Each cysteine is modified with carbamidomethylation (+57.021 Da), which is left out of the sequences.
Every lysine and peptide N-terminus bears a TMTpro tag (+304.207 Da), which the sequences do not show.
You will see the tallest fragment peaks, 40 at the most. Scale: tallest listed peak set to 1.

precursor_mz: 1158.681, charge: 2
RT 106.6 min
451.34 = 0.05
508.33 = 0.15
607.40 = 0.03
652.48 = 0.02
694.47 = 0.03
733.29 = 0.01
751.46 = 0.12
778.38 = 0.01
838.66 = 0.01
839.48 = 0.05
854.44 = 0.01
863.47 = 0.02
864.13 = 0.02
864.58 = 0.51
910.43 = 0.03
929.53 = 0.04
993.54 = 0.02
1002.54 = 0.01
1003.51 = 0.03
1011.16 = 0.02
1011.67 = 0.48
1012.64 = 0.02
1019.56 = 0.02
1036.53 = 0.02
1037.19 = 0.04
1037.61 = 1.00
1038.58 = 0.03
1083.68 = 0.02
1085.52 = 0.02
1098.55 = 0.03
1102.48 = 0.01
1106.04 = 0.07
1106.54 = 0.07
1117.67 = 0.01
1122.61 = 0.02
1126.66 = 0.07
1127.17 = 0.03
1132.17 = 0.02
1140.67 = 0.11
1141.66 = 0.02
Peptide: VTTAM(ox)DLFLLLNVGGK [90%]
Calculated monoisotopic mass: 2315.3420 Da; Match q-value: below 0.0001; Protein's organism: Streptomyces formicae; Observed mass: 2315.347 Da; Order taken from the database: V1-G14
Marked peaks: 508.33 = y2+ | 451.34 = y1+

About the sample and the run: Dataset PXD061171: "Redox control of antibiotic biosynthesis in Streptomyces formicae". The sample was obtained from Streptomyces formicae. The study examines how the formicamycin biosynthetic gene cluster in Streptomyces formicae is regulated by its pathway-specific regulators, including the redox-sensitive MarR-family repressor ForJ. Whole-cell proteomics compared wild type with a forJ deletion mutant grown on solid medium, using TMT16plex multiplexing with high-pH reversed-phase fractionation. Experimental condition: material: whole-cell biomass; medium: SFM agar; time: 5 days growth. The proteins underwent trypsin digestion. The fragmentation method was CID, and the measurements were made on Orbitrap Eclipse. MS2 resolution: low (0.5 m/z tolerance).